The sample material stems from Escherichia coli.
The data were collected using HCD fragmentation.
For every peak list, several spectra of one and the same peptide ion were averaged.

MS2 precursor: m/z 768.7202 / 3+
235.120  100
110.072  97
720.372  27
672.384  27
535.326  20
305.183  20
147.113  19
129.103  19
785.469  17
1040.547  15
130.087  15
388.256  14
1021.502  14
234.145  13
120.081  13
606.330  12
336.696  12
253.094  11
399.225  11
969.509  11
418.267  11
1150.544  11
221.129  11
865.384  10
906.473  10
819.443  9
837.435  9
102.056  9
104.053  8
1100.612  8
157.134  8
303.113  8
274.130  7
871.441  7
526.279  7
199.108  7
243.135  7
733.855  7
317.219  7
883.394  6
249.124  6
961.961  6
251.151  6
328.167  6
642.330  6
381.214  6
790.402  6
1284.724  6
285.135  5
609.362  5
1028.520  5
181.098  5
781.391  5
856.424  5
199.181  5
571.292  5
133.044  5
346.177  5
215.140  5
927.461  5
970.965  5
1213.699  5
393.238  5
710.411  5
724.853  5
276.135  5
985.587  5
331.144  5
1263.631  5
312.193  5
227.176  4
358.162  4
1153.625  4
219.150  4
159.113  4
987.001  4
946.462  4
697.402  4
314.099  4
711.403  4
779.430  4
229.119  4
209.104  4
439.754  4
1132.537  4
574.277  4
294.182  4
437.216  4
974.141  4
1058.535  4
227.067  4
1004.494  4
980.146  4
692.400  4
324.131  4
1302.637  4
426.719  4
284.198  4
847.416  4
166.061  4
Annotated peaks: [(102.056, "Imm-E"), (104.053, "Imm-M"), (129.103, "y1-H2O+"), (130.087, "y1-NH3+"), (133.044, "Imm-C(cam)"), (147.113, "y1+"), (234.145, "y2+"), (284.198, "b3+"), (305.183, "y3+"), (381.214, "b4-H2O+"), (399.225, "b4+"), (418.267, "y4+"), (606.330, "y6+"), (609.362, "b6+"), (692.400, "b7-H2O+"), (710.411, "b7+"), (711.403, "b7+ M+1"), (969.509, "b9+"), (1040.547, "b10+"), (1153.625, "b11+")]
Best match: LGIDPLTC[Carbamidomethyl]VALEDSVN[Deamidated]GMIASK
Conf.: very high, 99%
Other possibilities: n/a
Formula: C98H166N24O35S2; Intensity explained: 22%; Cleavages seen: 12 of 21; Stretches of unproven order: L1-I3, P5-L6, C8-V9, E12-N16, G17-M18